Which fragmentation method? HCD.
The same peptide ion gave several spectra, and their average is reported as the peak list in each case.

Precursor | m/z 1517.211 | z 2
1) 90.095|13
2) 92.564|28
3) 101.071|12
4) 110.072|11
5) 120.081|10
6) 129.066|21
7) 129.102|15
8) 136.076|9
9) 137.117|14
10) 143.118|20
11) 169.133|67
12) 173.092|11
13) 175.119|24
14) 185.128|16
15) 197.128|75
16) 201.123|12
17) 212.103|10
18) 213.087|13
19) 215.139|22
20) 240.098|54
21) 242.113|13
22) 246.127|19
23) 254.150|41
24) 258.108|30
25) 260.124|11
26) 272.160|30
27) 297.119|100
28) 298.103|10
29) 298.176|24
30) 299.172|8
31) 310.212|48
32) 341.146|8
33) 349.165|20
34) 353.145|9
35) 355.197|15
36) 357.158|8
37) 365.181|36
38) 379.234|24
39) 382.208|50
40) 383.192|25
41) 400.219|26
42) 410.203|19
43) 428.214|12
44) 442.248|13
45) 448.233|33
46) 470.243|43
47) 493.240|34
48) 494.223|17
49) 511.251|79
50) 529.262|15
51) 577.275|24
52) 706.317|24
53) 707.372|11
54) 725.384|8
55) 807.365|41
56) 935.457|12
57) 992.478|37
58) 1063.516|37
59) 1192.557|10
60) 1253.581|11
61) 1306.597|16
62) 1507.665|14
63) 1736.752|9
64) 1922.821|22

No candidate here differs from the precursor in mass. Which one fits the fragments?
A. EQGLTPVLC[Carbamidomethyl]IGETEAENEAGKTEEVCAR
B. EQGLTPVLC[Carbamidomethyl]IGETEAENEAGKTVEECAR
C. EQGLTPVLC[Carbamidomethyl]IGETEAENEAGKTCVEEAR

Option: A; peptide: EQGLTPVLC[Carbamidomethyl]IGETEAENEAGKTEEVCAR.

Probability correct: 0.99
Ions assigned: 101.07 immonium Q | 129.07 int(AG) | 169.13 int(PV-CO) | 175.12 y1 | 197.13 int(PV) | 215.14 int(LT) | 240.10 b2-H2O | 254.15 int(GLT-H2O) | 258.11 b2 | 272.16 int(GLT) | 297.12 b3-H2O | 298.10 b3-NH3 | 298.18 int(TPV) | 299.17 int(QGL) | 310.21 int(PVL) | 349.17 y3 | 400.22 a4 | 410.20 b4-H2O | 428.21 b4 | 448.23 y4 | 470.24 int(PVLC[Carbamidomethyl]) | 511.25 b5-H2O | 529.26 b5 | 577.28 y5 | 706.32 y6 | 707.37 b7-H2O | 725.38 b7 | 807.37 y7 | 935.46 y8 | 992.48 y9 | 1063.52 y10 | 1192.56 y11 | 1306.60 y12 | 1736.75 y16 | 1922.82 y18